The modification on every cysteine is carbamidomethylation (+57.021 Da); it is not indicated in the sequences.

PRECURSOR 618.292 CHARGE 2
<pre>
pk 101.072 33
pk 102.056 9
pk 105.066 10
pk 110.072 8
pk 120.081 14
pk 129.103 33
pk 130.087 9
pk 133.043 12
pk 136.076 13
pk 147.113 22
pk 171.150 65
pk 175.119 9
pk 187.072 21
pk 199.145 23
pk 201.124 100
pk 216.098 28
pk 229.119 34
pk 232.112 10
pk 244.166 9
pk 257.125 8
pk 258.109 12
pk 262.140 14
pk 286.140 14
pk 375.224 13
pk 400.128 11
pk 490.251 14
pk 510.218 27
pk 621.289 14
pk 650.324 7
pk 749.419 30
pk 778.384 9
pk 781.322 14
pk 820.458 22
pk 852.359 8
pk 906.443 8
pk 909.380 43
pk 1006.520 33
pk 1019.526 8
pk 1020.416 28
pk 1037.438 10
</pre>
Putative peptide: VVQGACMDLDK
Probability correct: 0.99
Next best: none in contention
Backbone bonds with an ion: 9 of 10; Precursor neutral mass: 1234.569 Da; Order taken from the database: none
Fragment ions: Imm-Q = 101.072; y1-H2O = 129.103; y1-NH3 = 130.087; Imm-C(cam) = 133.043; y1 = 147.113; a2 = 171.150; b2 = 199.145; internal QGA = 257.125; y2 = 262.140; y3 = 375.224; y4 = 490.251; y9-H2O²⁺ = 510.218; y5 = 621.289; y6 = 781.322; y7 = 852.359; y8 = 909.380; y9-NH3 = 1020.416; y9 = 1037.438
Probable co-eluting peptide: DLGEAPEFTKK, 2+, precursor 617.82. Ions: b2 = 229.119; b3 = 286.140; y6 = 749.419; y7 = 820.458; y9 = 1006.520

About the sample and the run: Organism(s): Actinia fragacea. Experimental condition: extract: SDT buffer protein extract, trypsin digest. Proteins were cut into peptides with trypsin. Spectra were recorded on Q Exactive HF using HCD fragmentation.